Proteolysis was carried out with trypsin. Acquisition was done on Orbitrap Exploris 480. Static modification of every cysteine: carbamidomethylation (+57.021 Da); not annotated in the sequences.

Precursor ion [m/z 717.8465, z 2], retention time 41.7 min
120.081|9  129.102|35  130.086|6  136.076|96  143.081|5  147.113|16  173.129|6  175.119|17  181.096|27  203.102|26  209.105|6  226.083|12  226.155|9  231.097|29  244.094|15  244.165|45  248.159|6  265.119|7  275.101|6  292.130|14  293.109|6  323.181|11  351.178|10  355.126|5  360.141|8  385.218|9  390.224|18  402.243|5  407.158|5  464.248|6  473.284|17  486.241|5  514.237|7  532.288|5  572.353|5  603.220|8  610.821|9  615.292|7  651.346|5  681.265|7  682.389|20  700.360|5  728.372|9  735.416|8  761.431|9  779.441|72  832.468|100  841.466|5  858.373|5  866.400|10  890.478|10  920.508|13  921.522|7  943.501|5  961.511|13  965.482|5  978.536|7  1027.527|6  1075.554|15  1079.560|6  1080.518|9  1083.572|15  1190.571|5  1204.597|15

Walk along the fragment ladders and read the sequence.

A precursor at m/z 717.8465 with charge 2+ means a neutral mass of 1433.678 Da.

The y-ion series, read from the C-terminus, with a start of 19.018 (water plus a proton):
y1 175.119: +156.101 = R
y3 402.243: +227.124 = a gap that could be A + R, or L/I + N, or Q + V
y4 473.284: +71.041 = A
y5 572.353: +99.069 = V
y6 735.416: +163.063 = Y
y7 832.468: +97.052 = P
y8 961.511: +129.043 = E
y9 1075.554: +114.043 = N
y10 1204.597: +129.043 = E
The whole peptide (MH+) lies 230.09 above the last y ion, matching a gap that could be E + T

Starting from a proton (1.007), the b series reads from the N-terminus:
b2 231.097: +230.090 = a gap that could be E + T, or M + V
b3 360.141: +129.044 = E

What the steps support is [gap 230.090]ENEPYVA[gap 227.124]R; they leave the rest open.

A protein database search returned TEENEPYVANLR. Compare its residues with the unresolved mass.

- TE: calculated 230.090, observed 230.090
- NL: calculated 227.127, observed 227.124
Calculated mass 1433.679 Da; observed 1433.678 Da.

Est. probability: 0.99
Peak annotations:
mz,ion
136.076,imm. Y
175.119,y1
203.102,a2
226.083,int(EN-H2O)
231.097,b2
244.094,int(EN)
360.141,b3
385.218,y3-NH3
402.243,y3
473.284,y4
572.353,y5
735.416,y6
832.468,y7
943.501,y8-H2O
961.511,y8
1075.554,y9
1204.597,y10